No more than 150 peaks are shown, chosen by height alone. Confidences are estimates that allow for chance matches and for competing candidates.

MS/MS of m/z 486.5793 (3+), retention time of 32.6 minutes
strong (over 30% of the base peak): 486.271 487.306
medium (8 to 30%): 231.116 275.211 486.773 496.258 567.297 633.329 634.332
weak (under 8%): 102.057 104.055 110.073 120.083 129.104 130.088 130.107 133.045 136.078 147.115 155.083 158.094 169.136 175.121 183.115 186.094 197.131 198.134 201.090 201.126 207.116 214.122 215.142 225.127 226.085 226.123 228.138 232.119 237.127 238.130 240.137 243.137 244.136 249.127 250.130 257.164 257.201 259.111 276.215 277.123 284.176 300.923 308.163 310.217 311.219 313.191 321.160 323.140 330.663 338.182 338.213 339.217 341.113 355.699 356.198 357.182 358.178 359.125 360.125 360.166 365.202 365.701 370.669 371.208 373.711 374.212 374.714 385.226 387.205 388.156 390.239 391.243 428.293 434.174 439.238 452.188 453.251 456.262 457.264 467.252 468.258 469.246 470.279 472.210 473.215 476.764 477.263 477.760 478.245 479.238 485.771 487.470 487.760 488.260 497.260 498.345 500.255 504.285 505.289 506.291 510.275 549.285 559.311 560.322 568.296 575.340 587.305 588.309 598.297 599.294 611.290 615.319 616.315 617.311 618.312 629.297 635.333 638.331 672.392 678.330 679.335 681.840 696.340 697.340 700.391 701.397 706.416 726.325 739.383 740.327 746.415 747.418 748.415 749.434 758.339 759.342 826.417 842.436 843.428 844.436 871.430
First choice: RIEGMLEEDTHK (prob. 90%)
Chemical formula: C60H100N18O22S | Cleavages seen: 8 of 11 | From protein: DegV family protein (RAK27_08935, A0AAW9JYS1) | Position in protein: 211-222 | Organism: Carnobacterium maltaromaticum | Neutral mass: 1456.716 Da | Residues the ladder does not order: R1-G4
Assignments:
147.115: y1 +K
284.176: y2 +H
385.226: y3 +T
500.255: y4 +D
629.297: y5 +E
758.339: y6 +E
871.430: y7 +L
456.262: b4
587.305: b5 +M
700.391: b6 +L
129.104: y1-18
130.088: y1-17
611.290: y5-18
740.327: y6-18
370.669: y6-18^2+
439.238: b4-17
559.311: a5
672.392: a6
102.057: imm E
104.055: imm M
110.073: imm H
130.107: y1-18 13C
457.264: b4 13C
588.309: b5 13C
701.397: b6 13C
759.342: y6 13C

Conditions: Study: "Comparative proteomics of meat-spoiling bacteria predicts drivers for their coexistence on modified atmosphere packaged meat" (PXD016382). Conditions of this sample: material: bacterial cells; medium: meat simulation medium; time: exponential growth phase. The digesting enzyme was trypsin. Note that the data were acquired on Q Exactive HF-X with HCD fragmentation.